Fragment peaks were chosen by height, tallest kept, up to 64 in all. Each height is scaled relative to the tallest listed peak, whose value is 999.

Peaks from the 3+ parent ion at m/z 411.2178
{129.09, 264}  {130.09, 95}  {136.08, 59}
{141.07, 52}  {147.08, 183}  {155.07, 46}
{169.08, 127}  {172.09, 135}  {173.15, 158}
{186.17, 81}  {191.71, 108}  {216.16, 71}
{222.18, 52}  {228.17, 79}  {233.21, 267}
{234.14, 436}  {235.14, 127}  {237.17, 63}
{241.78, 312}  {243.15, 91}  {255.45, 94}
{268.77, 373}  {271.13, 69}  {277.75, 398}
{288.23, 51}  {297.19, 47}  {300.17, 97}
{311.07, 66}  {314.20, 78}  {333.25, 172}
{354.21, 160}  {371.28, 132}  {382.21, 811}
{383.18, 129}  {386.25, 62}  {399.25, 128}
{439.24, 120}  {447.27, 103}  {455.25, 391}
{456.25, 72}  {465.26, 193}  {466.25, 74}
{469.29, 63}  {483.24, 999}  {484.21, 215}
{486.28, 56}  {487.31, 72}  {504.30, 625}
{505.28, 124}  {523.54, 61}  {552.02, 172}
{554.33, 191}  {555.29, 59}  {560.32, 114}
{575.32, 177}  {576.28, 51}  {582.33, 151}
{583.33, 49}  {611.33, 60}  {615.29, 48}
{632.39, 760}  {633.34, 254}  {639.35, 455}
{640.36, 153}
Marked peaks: b5-H2O = 483.24, b4-H2O = 382.21, y7 = 632.39, y5 = 504.30, b7-H2O = 639.35, y2 = 234.14, y1-H2O = 129.09, y7+i = 633.34, y1 = 147.08, y6 = 575.32, y3 = 333.25, y12^2 = 552.02, b7-H2O+i = 640.36, b6-H2O = 582.33, b2-H2O = 169.08, y5+i = 505.28, y4 = 447.27, y11^2 = 523.54, y6^2 = 288.23, y6+i = 576.28, y7-NH3 = 615.29
ID: EGGRTVGAGNVSK [firm, 99%]
Chemical formula: C49H86N18O19
Bond coverage: 9 of 12
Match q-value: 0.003
From protein: Elongation factor Tu (tuf, B8I5N8)
Position in protein: 385-397
Neutral mass: 1230.632 Da
Residues the ladder does not order: G3-V6

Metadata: A four-species synthetic wetland community (cellulolytic fermenter, sulfate reducer, hydrogenotrophic and acetoclastic methanogens) was grown on cellulose for 7 days, with or without daily sulfate addition, to study cross-feeding and the response to sulfate intrusion. Experimental condition: organism: Ruminiclostridium cellulolyticum + Desulfovibrio vulgaris + Methanospirillum hungatei + Methanosaeta concilii; strain: H10 + Hildenborough + JF-1 + GP6; material: cells (quad-culture cell pellet); medium: modified VM medium with 10 g/L cellulose. Proteins were proteolysed with trypsin. Spectra were acquired by HCD fragmentation; the instrument was LTQ Orbitrap Elite. MS2 resolution: low (0.5 m/z tolerance).